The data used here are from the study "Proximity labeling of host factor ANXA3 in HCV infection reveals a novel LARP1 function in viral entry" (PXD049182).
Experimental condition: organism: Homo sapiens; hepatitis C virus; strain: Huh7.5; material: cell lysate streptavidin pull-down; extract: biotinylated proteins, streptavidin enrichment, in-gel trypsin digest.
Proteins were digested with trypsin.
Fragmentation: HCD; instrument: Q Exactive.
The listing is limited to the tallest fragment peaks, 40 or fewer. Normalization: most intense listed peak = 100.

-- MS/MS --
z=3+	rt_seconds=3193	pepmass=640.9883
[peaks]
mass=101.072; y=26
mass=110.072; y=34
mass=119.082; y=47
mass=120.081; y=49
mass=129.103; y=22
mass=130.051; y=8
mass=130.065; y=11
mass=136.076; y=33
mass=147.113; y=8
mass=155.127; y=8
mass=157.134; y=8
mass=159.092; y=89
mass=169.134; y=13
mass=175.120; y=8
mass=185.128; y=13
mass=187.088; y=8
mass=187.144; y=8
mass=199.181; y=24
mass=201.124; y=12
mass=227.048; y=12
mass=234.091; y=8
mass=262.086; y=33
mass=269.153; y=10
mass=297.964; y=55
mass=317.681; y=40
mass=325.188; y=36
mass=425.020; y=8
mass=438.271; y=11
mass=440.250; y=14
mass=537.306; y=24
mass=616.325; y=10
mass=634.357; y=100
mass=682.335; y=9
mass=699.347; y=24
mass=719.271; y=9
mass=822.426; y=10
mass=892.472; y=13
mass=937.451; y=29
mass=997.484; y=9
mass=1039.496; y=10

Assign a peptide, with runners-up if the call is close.
1. TC[Carbamidomethyl]PVQLWVDSTPPPGTR[Label:13C(6)15N(4)], probability 99%

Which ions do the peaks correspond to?
101.072: imm. Q, 159.092: imm. W, 185.128: y(1), 234.091: a(2), 262.086: b(2), 269.153: y(5)²⁺, 317.681: y(6)²⁺, 325.188: y(3)-H2O, 438.271: int. PVQL, 440.250: y(4), 537.306: y(5), 634.357: y(6), 682.335: b(6)-NH3, 699.347: b(6), 822.426: y(8), 937.451: y(9)

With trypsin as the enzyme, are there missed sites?
No site was missed.

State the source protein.
Cellular tumor antigen p53 (TP53, P04637, Homo sapiens), residues 140 to 156.